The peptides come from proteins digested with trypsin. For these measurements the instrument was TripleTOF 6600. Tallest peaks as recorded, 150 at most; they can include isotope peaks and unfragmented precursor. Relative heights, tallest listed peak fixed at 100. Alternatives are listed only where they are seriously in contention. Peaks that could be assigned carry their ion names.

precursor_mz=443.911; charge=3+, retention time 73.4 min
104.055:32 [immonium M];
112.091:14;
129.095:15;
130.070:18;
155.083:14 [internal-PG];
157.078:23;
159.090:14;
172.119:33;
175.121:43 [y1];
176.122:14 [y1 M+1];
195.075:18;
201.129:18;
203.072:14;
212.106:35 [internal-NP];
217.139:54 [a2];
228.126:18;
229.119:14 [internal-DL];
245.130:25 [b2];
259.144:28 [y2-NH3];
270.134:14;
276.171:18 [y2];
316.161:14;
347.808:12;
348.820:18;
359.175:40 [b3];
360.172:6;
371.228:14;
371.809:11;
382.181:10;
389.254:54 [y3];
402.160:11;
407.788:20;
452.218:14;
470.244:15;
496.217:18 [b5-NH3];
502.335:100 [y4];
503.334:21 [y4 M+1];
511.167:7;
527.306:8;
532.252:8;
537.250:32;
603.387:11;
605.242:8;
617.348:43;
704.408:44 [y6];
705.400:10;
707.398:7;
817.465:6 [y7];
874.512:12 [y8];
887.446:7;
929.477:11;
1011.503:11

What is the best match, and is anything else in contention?
MINPGLSDLLTR (99%)